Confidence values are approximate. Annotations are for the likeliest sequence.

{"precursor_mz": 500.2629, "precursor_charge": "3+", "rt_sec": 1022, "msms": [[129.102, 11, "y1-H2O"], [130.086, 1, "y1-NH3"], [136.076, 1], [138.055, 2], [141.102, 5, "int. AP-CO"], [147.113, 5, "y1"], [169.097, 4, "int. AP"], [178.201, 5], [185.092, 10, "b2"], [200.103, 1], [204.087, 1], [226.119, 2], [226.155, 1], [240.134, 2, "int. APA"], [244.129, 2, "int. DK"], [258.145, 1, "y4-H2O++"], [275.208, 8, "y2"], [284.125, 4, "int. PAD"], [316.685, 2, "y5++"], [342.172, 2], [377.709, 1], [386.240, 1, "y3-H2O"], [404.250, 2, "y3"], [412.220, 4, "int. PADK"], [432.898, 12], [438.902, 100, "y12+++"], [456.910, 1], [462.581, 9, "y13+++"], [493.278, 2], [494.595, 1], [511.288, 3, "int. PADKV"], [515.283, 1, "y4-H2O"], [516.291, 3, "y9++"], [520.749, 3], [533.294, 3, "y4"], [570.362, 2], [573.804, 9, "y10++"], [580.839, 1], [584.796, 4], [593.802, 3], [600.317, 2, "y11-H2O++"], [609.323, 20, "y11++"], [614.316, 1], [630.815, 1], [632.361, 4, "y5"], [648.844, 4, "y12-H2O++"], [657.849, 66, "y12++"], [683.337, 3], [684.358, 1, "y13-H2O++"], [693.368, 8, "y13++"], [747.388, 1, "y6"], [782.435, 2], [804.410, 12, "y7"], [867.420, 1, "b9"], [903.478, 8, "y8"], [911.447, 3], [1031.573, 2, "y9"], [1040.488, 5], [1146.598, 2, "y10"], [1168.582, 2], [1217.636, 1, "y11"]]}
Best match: (+42.01)-AAPADKVGDVEEKK
Confidence in the match: confident, 99%
Mods: acetylation on the N-terminus
Molecular formula: C64H107N17O24
Matched intensity: 84%
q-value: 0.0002
Precursor neutral mass: 1497.767 Da

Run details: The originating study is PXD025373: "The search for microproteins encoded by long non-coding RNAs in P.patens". The sample originates from Physcomitrium patens. Sample conditions: material: gametophore; extract: endogenous peptides. There was no protease digestion in this experiment. Data were collected with HCD fragmentation on Q Exactive HF.